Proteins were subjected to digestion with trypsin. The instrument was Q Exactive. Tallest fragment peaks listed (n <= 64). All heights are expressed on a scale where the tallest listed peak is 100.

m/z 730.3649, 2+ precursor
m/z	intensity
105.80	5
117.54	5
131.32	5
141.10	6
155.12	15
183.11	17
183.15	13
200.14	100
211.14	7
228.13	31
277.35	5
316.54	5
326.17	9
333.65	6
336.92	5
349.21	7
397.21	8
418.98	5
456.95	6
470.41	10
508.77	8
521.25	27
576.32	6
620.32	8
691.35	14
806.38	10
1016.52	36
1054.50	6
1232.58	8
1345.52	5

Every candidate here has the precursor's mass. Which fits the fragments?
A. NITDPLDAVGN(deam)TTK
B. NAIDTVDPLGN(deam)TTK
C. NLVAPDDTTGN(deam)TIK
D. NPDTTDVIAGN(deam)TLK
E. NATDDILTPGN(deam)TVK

A = NITDPLDAVGN(deam)TTK. Matches (b and y ions) = 9 for A, 2 for B, 2 for C, 0 for D and 0 for E.

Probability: 95%
Peak assignments:
ion	m/z
y3 +TTK	349.21
y5 +GN(deam)	521.25
y6 +V	620.32
y7 +A	691.35
y8 +D	806.38
y10 +PL	1016.52
y10(2+)	508.77
y12 +TD	1232.58
b2 +NI	228.13
a2	200.14
internal PL-CO	183.15
internal PL	211.14
internal DPL	326.17
internal PLDA	397.21